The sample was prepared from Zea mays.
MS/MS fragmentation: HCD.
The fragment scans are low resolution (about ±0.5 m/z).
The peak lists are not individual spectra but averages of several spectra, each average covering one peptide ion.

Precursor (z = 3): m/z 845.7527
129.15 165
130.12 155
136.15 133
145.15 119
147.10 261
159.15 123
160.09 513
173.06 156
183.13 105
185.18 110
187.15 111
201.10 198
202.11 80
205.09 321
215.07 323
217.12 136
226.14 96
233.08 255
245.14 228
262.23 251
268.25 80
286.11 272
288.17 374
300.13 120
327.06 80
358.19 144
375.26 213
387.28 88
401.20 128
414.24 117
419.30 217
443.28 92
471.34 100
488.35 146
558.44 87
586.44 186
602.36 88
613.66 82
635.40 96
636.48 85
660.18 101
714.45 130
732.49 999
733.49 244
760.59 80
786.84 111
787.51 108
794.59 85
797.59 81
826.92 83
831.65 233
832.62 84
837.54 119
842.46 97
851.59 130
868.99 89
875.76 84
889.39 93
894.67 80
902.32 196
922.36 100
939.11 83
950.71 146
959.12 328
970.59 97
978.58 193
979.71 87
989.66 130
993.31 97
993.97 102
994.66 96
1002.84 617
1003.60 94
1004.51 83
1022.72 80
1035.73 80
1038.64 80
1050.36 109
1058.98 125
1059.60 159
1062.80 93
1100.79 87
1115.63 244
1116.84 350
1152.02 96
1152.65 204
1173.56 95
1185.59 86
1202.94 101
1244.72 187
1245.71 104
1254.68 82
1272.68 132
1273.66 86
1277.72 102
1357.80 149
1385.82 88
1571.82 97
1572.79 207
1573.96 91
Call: MTADLSNTESQLEHFVPFLLDK [near certain, 99%]
Modifications: none
Elemental formula: C113H175N27O37S
Share of listed intensity explained: 48%
Residues the ladder does not order: N7-T8, S10-Q11
Annotation:
- 129.15: y_1-H2O
- 147.10: y_1
- 205.09: a_2
- 215.07: b_2-H2O
- 233.08: b_2
- 262.23: y_2
- 358.19: y_3-NH3
- 375.26: y_3
- 401.20: b_4-H2O
- 419.30: b_4
- 471.34: y_4-NH3
- 488.35: y_4
- 558.44: y_9 2+
- 635.40: y_5
- 714.45: y_6-H2O
- 732.49: y_6
- 733.49: y_6 isotope
- 831.65: y_7
- 832.62: y_7 isotope
- 851.59: y_14 2+
- 902.32: y_15 2+ or b_16 2+
- 959.12: y_16 2+
- 978.58: y_8
- 979.71: y_8 isotope
- 1002.84: y_17 2+
- 1115.63: y_9
- 1116.84: y_19 2+
- 1202.94: y_21 2+
- 1244.72: y_10
- 1245.71: y_10 isotope
- 1357.80: y_11
- 1572.79: y_13
- 1573.96: y_13 isotope